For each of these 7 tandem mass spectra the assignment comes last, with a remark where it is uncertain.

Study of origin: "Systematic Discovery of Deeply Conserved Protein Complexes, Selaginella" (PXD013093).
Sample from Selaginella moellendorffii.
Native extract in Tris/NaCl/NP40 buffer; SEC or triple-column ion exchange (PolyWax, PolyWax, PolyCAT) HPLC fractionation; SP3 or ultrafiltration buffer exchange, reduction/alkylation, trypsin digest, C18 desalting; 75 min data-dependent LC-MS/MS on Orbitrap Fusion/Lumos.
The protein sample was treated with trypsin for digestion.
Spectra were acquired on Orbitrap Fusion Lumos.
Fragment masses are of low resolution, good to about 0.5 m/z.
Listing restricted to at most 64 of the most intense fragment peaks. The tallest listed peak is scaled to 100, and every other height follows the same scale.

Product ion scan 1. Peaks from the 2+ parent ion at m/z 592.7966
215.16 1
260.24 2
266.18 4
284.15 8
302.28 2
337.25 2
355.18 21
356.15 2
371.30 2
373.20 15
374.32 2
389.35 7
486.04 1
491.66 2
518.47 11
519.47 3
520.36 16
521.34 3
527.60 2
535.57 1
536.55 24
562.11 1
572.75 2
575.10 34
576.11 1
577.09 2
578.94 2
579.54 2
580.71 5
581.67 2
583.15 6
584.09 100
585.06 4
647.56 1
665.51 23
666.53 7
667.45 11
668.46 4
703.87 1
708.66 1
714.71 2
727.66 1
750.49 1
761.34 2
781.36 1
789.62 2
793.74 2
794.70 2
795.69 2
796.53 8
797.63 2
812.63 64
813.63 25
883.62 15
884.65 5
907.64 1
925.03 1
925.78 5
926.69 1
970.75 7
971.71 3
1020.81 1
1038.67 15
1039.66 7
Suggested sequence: DVSAYELM[Oxidation]LK, probability 60%; else DVSYAELM[Oxidation]LK, probability 15%; else anything else, probability 25%
Ion assignments, assuming the first:
215.16 1 unknown
260.24 2 unknown
266.18 4 unknown
284.15 8 b_3-H2O
302.28 2 unknown
337.25 2 unknown
355.18 21 b_4-H2O
356.15 2 b_4-H2O isotope
371.30 2 unknown
373.20 15 b_4
374.32 2 b_4 isotope
389.35 7 y_3-H2O
486.04 1 unknown
491.66 2 unknown
518.47 11 b_5-H2O
519.47 3 b_5-H2O isotope
520.36 16 y_4
521.34 3 y_4 isotope
527.60 2 unknown
535.57 1 unknown
536.55 24 b_5
562.11 1 unknown
572.75 2 unknown
575.10 34 unknown
576.11 1 unknown
577.09 2 unknown
578.94 2 unknown
579.54 2 unknown
580.71 5 unknown
581.67 2 unknown
583.15 6 unknown
584.09 100 precursor-H2O++
585.06 4 unknown
647.56 1 unknown
665.51 23 b_6
666.53 7 b_6 isotope
667.45 11 unknown
668.46 4 unknown
703.87 1 unknown
708.66 1 unknown
714.71 2 unknown
727.66 1 unknown
750.49 1 unknown
761.34 2 unknown
781.36 1 unknown
789.62 2 unknown
793.74 2 unknown
794.70 2 y_6-H2O
795.69 2 y_6-NH3
796.53 8 unknown
797.63 2 unknown
812.63 64 y_6
813.63 25 y_6 isotope
883.62 15 y_7
884.65 5 y_7 isotope
907.64 1 unknown
925.03 1 unknown
925.78 5 b_8
926.69 1 b_8 isotope
970.75 7 y_8
971.71 3 y_8 isotope
1020.81 1 unknown
1038.67 15 b_9
1039.66 7 b_9 isotope

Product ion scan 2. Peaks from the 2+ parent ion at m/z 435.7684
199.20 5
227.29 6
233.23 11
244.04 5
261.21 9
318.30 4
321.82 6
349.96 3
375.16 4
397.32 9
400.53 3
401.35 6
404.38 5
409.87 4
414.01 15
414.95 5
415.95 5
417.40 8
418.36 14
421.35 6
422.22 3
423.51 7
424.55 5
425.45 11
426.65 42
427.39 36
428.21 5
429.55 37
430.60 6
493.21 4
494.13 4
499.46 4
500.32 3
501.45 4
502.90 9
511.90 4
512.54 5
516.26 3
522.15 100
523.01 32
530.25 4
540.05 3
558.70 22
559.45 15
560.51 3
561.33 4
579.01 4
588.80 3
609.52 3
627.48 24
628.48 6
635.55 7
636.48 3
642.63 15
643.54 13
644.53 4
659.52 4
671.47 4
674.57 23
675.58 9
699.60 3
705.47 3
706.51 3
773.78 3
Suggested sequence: LLSVVDPK, probability 35%; else anything else, probability 65%
Ion assignments:
199.20 5 a_2
227.29 6 unknown
233.23 11 unknown
244.04 5 y_2
261.21 9 unknown
318.30 4 unknown
321.82 6 unknown
349.96 3 unknown
375.16 4 unknown
397.32 9 unknown
400.53 3 unknown
401.35 6 unknown
404.38 5 unknown
409.87 4 unknown
414.01 15 unknown
414.95 5 unknown
415.95 5 unknown
417.40 8 unknown
418.36 14 unknown
421.35 6 unknown
422.22 3 unknown
423.51 7 unknown
424.55 5 unknown
425.45 11 unknown
426.65 42 precursor-H2O++
427.39 36 unknown
428.21 5 unknown
429.55 37 unknown
430.60 6 unknown
493.21 4 unknown
494.13 4 unknown
499.46 4 unknown
500.32 3 unknown
501.45 4 unknown
502.90 9 unknown
511.90 4 unknown
512.54 5 unknown
516.26 3 unknown
522.15 100 unknown
523.01 32 unknown
530.25 4 unknown
540.05 3 unknown
558.70 22 unknown
559.45 15 unknown
560.51 3 unknown
561.33 4 unknown
579.01 4 unknown
588.80 3 unknown
609.52 3 unknown
627.48 24 b_6
628.48 6 b_6 isotope
635.55 7 unknown
636.48 3 unknown
642.63 15 unknown
643.54 13 unknown
644.53 4 unknown
659.52 4 unknown
671.47 4 unknown
674.57 23 unknown
675.58 9 unknown
699.60 3 unknown
705.47 3 unknown
706.51 3 b_7-H2O
773.78 3 unknown

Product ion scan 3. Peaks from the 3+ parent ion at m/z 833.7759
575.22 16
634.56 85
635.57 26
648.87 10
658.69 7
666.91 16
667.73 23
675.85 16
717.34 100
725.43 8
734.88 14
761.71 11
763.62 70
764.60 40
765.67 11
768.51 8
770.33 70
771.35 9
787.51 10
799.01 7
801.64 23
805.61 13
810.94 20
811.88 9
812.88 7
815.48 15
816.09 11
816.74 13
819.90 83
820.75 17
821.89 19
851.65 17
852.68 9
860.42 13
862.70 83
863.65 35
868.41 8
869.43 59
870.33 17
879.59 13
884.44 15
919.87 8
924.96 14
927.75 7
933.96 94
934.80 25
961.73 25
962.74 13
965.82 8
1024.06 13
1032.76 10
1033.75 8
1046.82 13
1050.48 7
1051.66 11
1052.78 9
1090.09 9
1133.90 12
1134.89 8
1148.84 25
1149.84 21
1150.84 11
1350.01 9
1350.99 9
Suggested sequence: ASEIGIIKDPQVSEAVVEPSQFR, probability 90%
Mods: none | Chemical formula: C110H179N29O37 | Matched intensity: 51% | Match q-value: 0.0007
Ion assignments:
575.22 16 unknown
634.56 85 y_5
635.57 26 y_5 isotope
648.87 10 unknown
658.69 7 unknown
666.91 16 unknown
667.73 23 unknown
675.85 16 unknown
717.34 100 unknown
725.43 8 unknown
734.88 14 b_14++
761.71 11 unknown
763.62 70 y_6
764.60 40 y_6 isotope
765.67 11 unknown
768.51 8 unknown
770.33 70 b_15++
771.35 9 unknown
787.51 10 unknown
799.01 7 unknown
801.64 23 unknown
805.61 13 unknown
810.94 20 unknown
811.88 9 unknown
812.88 7 unknown
815.48 15 unknown
816.09 11 unknown
816.74 13 unknown
819.90 83 b_16++
820.75 17 unknown
821.89 19 unknown
851.65 17 unknown
852.68 9 unknown
860.42 13 unknown
862.70 83 y_7
863.65 35 y_7 isotope
868.41 8 unknown
869.43 59 b_17++
870.33 17 unknown
879.59 13 unknown
884.44 15 unknown
919.87 8 unknown
924.96 14 unknown
927.75 7 b_9
933.96 94 b_18++
934.80 25 unknown
961.73 25 y_8
962.74 13 y_8 isotope
965.82 8 unknown
1024.06 13 unknown
1032.76 10 y_9
1033.75 8 y_9 isotope
1046.82 13 unknown
1050.48 7 y_19++
1051.66 11 unknown
1052.78 9 unknown
1090.09 9 unknown
1133.90 12 unknown
1134.89 8 unknown
1148.84 25 unknown
1149.84 21 unknown
1150.84 11 unknown
1350.01 9 unknown
1350.99 9 unknown

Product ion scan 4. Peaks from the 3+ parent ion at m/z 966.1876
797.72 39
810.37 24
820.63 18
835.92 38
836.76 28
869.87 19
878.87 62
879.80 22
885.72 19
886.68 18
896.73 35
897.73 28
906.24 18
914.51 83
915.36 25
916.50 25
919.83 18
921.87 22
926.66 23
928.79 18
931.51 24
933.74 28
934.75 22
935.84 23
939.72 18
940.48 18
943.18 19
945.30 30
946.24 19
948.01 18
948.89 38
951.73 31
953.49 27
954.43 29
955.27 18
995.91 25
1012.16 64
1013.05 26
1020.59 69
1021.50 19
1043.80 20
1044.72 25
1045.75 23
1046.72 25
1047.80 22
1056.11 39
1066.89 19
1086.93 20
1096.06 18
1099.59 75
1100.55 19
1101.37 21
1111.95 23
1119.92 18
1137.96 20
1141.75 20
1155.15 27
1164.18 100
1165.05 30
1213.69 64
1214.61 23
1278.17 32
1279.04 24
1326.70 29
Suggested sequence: IGTAEVESALVAHPLAAEAAVVGIDHEVK, probability 90%
Mods: none | Chemical formula: C128H210N34O42 | Matched intensity: 20% | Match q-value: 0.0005
Ion assignments:
797.72 39 y_7
810.37 24 y_16++
820.63 18 unknown
835.92 38 unknown
836.76 28 unknown
869.87 19 unknown
878.87 62 y_17++
879.80 22 unknown
885.72 19 unknown
886.68 18 unknown
896.73 35 y_8
897.73 28 unknown
906.24 18 unknown
914.51 83 unknown
915.36 25 unknown
916.50 25 unknown
919.83 18 unknown
921.87 22 unknown
926.66 23 unknown
928.79 18 unknown
931.51 24 unknown
933.74 28 unknown
934.75 22 unknown
935.84 23 unknown
939.72 18 unknown
940.48 18 unknown
943.18 19 unknown
945.30 30 unknown
946.24 19 unknown
948.01 18 unknown
948.89 38 unknown
951.73 31 b_20++
953.49 27 unknown
954.43 29 unknown
955.27 18 unknown
995.91 25 y_9
1012.16 64 unknown
1013.05 26 unknown
1020.59 69 unknown
1021.50 19 unknown
1043.80 20 unknown
1044.72 25 unknown
1045.75 23 unknown
1046.72 25 unknown
1047.80 22 unknown
1056.11 39 unknown
1066.89 19 y_10
1086.93 20 unknown
1096.06 18 unknown
1099.59 75 y_22++
1100.55 19 unknown
1101.37 21 unknown
1111.95 23 unknown
1119.92 18 unknown
1137.96 20 y_11
1141.75 20 b_12
1155.15 27 unknown
1164.18 100 unknown
1165.05 30 unknown
1213.69 64 unknown
1214.61 23 unknown
1278.17 32 y_25++
1279.04 24 unknown
1326.70 29 unknown

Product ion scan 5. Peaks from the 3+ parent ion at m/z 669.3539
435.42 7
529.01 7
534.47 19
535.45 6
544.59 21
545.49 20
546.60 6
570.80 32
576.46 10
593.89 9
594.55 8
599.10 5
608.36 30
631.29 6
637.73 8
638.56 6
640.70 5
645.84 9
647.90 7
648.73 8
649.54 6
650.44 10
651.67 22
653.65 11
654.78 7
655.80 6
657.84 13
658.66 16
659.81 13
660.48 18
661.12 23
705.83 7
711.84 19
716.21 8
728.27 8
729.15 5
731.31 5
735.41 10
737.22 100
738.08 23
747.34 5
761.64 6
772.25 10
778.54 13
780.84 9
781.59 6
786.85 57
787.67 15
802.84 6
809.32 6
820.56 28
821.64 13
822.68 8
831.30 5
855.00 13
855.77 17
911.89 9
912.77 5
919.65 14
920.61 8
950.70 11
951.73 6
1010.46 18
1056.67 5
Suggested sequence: ALLHVPTFAHVEDNTSVR, probability 99%
Mods: none | Chemical formula: C89H140N26O27 | Matched intensity: 46% | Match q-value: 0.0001
Ion assignments:
435.42 7 b_4
529.01 7 y_9++
534.47 19 b_5
535.45 6 b_5 isotope
544.59 21 b_10++
545.49 20 unknown
546.60 6 unknown
570.80 32 unknown
576.46 10 y_5
593.89 9 b_11++
594.55 8 unknown
599.10 5 unknown
608.36 30 y_16+++
631.29 6 unknown
637.73 8 unknown
638.56 6 unknown
640.70 5 unknown
645.84 9 unknown
647.90 7 unknown
648.73 8 unknown
649.54 6 unknown
650.44 10 unknown
651.67 22 unknown
653.65 11 unknown
654.78 7 unknown
655.80 6 unknown
657.84 13 unknown
658.66 16 b_12++
659.81 13 unknown
660.48 18 unknown
661.12 23 unknown
705.83 7 unknown
711.84 19 unknown
716.21 8 b_13++
728.27 8 unknown
729.15 5 unknown
731.31 5 unknown
735.41 10 unknown
737.22 100 y_13++
738.08 23 unknown
747.34 5 unknown
761.64 6 unknown
772.25 10 unknown
778.54 13 unknown
780.84 9 unknown
781.59 6 unknown
786.85 57 y_14++
787.67 15 unknown
802.84 6 unknown
809.32 6 unknown
820.56 28 y_7
821.64 13 y_7 isotope
822.68 8 unknown
831.30 5 unknown
855.00 13 y_15++
855.77 17 unknown
911.89 9 y_16++
912.77 5 unknown
919.65 14 y_8
920.61 8 y_8 isotope
950.70 11 b_9
951.73 6 b_9 isotope
1010.46 18 unknown
1056.67 5 y_9

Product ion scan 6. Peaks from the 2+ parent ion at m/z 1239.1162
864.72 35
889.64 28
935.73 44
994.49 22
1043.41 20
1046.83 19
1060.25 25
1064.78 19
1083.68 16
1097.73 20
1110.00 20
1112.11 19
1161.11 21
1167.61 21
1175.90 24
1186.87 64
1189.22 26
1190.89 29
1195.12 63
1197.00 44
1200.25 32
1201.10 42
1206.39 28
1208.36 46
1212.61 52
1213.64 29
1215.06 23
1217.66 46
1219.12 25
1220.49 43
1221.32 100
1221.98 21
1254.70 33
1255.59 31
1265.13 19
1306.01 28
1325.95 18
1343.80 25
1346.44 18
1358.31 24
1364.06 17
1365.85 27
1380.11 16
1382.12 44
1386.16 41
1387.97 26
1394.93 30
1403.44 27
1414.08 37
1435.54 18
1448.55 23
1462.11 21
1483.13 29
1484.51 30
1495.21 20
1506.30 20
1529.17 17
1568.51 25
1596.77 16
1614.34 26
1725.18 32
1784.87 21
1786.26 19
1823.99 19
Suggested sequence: KQAGPATVELTSTEEAGDFVGQNK, probability 90%
Mods: none | Chemical formula: C105H169N29O40 | Matched intensity: 14% | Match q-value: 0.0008
Ion assignments:
864.72 35 y_8
889.64 28 unknown
935.73 44 y_9
994.49 22 unknown
1043.41 20 unknown
1046.83 19 y_10-H2O
1060.25 25 unknown
1064.78 19 y_10
1083.68 16 unknown
1097.73 20 unknown
1110.00 20 unknown
1112.11 19 unknown
1161.11 21 unknown
1167.61 21 unknown
1175.90 24 unknown
1186.87 64 unknown
1189.22 26 unknown
1190.89 29 unknown
1195.12 63 unknown
1197.00 44 unknown
1200.25 32 unknown
1201.10 42 unknown
1206.39 28 unknown
1208.36 46 unknown
1212.61 52 unknown
1213.64 29 unknown
1215.06 23 unknown
1217.66 46 unknown
1219.12 25 unknown
1220.49 43 unknown
1221.32 100 unknown
1221.98 21 unknown
1254.70 33 unknown
1255.59 31 unknown
1265.13 19 unknown
1306.01 28 unknown
1325.95 18 unknown
1343.80 25 unknown
1346.44 18 unknown
1358.31 24 unknown
1364.06 17 unknown
1365.85 27 unknown
1380.11 16 unknown
1382.12 44 unknown
1386.16 41 unknown
1387.97 26 unknown
1394.93 30 unknown
1403.44 27 unknown
1414.08 37 b_14
1435.54 18 unknown
1448.55 23 unknown
1462.11 21 unknown
1483.13 29 y_14
1484.51 30 unknown
1495.21 20 unknown
1506.30 20 unknown
1529.17 17 unknown
1568.51 25 unknown
1596.77 16 unknown
1614.34 26 unknown
1725.18 32 y_16
1784.87 21 unknown
1786.26 19 b_18
1823.99 19 y_17

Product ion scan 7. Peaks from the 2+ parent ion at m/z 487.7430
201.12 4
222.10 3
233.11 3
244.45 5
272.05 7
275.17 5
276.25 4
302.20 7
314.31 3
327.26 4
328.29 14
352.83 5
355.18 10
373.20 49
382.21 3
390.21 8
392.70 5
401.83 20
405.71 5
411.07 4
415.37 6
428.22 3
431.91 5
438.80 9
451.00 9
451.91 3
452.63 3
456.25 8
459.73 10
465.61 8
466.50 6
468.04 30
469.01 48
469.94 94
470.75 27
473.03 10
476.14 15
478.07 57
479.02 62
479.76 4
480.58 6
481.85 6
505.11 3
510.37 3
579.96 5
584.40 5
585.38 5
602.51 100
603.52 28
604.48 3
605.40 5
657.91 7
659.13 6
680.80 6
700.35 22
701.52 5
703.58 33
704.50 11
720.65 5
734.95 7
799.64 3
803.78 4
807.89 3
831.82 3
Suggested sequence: GDVTPDDKK, probability 99%
Mods: none | Chemical formula: C40H67N11O17 | Matched intensity: 43% | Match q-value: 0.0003
Ion assignments:
201.12 4 unknown
222.10 3 unknown
233.11 3 unknown
244.45 5 unknown
272.05 7 b_3
275.17 5 y_2
276.25 4 unknown
302.20 7 unknown
314.31 3 unknown
327.26 4 unknown
328.29 14 unknown
352.83 5 unknown
355.18 10 b_4-H2O
373.20 49 b_4
382.21 3 unknown
390.21 8 y_3
392.70 5 unknown
401.83 20 y_7++
405.71 5 unknown
411.07 4 unknown
415.37 6 unknown
428.22 3 unknown
431.91 5 unknown
438.80 9 unknown
451.00 9 unknown
451.91 3 unknown
452.63 3 unknown
456.25 8 unknown
459.73 10 y_8++
465.61 8 unknown
466.50 6 unknown
468.04 30 unknown
469.01 48 unknown
469.94 94 unknown
470.75 27 unknown
473.03 10 unknown
476.14 15 unknown
478.07 57 unknown
479.02 62 precursor-H2O++
479.76 4 unknown
480.58 6 unknown
481.85 6 unknown
505.11 3 unknown
510.37 3 unknown
579.96 5 unknown
584.40 5 y_5-H2O
585.38 5 unknown
602.51 100 y_5
603.52 28 y_5 isotope
604.48 3 unknown
605.40 5 unknown
657.91 7 unknown
659.13 6 unknown
680.80 6 unknown
700.35 22 b_7
701.52 5 b_7 isotope
703.58 33 y_6
704.50 11 y_6 isotope
720.65 5 unknown
734.95 7 unknown
799.64 3 unknown
803.78 4 unknown
807.89 3 unknown
831.82 3 unknown